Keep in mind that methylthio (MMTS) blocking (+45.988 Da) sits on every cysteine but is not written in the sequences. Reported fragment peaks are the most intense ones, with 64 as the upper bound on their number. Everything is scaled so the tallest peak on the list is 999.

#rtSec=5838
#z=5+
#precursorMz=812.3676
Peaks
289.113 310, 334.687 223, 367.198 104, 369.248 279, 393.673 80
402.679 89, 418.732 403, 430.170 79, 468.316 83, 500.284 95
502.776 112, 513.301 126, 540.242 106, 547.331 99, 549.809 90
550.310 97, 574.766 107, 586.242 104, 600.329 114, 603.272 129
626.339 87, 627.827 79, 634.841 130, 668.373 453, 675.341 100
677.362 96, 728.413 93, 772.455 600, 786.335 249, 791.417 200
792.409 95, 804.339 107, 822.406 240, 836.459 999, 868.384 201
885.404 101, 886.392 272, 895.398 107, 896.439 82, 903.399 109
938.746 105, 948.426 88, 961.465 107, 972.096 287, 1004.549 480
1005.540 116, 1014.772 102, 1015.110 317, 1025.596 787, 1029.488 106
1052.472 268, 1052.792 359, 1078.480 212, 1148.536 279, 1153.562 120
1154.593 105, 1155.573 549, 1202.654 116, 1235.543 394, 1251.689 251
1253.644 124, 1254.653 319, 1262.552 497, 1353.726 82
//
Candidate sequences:
- SNSSNLNSVIETEEDDEHHESSGGDHPEPGVPVNTTIK (90%)
Modified residues: none | Monoisotopic mass: 4056.8057 Da | Precursor error: -1.0 ppm | Share of listed intensity explained: 32% | Cleavages seen: 10 of 37 | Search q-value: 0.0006 | Source protein: PH domain-containing protein YHR131C (YHR131C, P38835) | Position in protein: 462-499 | Taxon: Saccharomyces cerevisiae | Precursor neutral mass: 4056.802 Da | Residues whose order the peaks leave open: S1-S3, S4-L6, N7-S8, E11-H18, H19-E20, S21-H26, P27-E28, P29-V31, P32-K38
Assigned peaks: 1025.596 y10+; 772.455 y7+; 1015.110 y28+++ M+1; 289.113 b3+; 886.392 b9-NH3+; 1052.472 y29+++; 1251.689 y12+; 786.335 b8-H2O+; 603.272 b6+; 513.301 y10++; 1153.562 y22-H2O++; 903.399 b9+; 804.339 b8+; 1029.488 y20++; 586.242 b6-NH3+; 1014.772 y28+++; 885.404 b9-H2O+; 626.339 y12++; 896.439 y18++

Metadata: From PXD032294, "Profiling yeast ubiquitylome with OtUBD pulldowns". The biological source of the sample is Saccharomyces cerevisiae. The sample: material: whole cell lysate, affinity pulldown eluate; medium: YPD; time: mid-exponential phase. Proteolysis was carried out with trypsin. Note that the instrument was Q Exactive.